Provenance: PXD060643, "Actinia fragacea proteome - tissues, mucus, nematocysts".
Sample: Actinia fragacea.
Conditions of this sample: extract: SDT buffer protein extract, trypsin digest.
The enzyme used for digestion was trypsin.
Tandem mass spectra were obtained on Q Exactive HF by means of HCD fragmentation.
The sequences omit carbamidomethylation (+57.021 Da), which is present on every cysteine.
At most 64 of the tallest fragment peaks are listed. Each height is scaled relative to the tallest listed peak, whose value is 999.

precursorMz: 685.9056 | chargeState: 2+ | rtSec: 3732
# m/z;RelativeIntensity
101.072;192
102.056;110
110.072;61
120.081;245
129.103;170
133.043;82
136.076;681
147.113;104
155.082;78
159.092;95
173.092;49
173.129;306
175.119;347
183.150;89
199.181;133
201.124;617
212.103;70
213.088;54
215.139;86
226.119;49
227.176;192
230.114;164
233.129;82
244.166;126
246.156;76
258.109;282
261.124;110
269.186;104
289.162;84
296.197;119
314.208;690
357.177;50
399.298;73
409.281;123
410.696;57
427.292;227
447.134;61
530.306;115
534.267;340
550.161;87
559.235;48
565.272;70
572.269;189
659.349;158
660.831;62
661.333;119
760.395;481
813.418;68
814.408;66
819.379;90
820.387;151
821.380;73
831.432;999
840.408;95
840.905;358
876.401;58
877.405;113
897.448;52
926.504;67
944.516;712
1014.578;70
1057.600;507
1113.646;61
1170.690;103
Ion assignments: 175.119: y1; 289.162: y2; 530.306: y4; 659.349: y5; 760.395: y6; 831.432: y7; 944.516: y8; 1057.600: y9; 1170.690: y10; 201.124: b2; 314.208: b3; 427.292: b4; 813.418: y7-18; 814.408: y7-17; 926.504: y8-18; 296.197: b3-18; 409.281: b4-18; 173.129: a2; 399.298: a4; 155.082: internal AT-18; 173.092: internal AT; 199.181: internal LI-28; 227.176: internal LI; 230.114: internal EQ-28; 258.109: internal EQ; 101.072: imm. Q; 102.056: imm. E
Putative IDs:
- SLILLATEQLNR | confident
Calculated mass: 1369.7929 Da | Error: +2.7 ppm | Share of listed intensity explained: 61% | Backbone bonds with an ion: 9 of 11 | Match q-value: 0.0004 | Measured neutral mass: 1369.797 Da | Residues the ladder does not order: S1-L2, Q9-L10